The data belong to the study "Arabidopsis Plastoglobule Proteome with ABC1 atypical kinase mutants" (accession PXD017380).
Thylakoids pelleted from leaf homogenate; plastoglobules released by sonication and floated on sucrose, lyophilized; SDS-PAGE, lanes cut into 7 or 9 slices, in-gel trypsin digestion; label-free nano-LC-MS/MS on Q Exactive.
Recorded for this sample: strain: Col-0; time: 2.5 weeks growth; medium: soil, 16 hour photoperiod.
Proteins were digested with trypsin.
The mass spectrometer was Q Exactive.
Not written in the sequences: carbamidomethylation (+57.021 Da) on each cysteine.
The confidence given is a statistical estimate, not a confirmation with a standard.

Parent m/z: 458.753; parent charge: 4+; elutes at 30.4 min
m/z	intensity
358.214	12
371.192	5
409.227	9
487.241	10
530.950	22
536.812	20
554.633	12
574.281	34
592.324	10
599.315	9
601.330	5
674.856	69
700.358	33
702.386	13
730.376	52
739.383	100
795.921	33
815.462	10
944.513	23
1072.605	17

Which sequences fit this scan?
IGAIEFEKEIKSEGPGK
Match probability: 99%
Other contenders: -

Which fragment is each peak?
y4 = 358.214, y6 +SE = 574.281, y7 +K = 702.386, y8 +I = 815.462, y9 +E = 944.513, y10 +K = 1072.605, y10++ = 536.812, y11++ +E = 601.330, y12++ +F = 674.856, y13++ +E = 739.383, y14++ +I = 795.921, y14+++ = 530.950, y15+++ +A = 554.633, y11-H2O++ = 592.324, y13-H2O++ = 730.376, internal-GAIE = 371.192

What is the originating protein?
phosphoglucomutase (alpha-D-glucose-1,6-bisphosphate-dependent) (AT9943_LOCUS2029, A0A7G2DSK9), residues 398 to 414; the same sequence is also encoded elsewhere (other genes: 3).

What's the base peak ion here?
The identity of the m/z 739.383 peak is y13++: the last 13 residues (EFEKEIKSEGPGK), charge 2+.

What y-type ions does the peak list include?
y4, y6, y7, y8, y9, y10, y11, y12, y13, y14 and y15.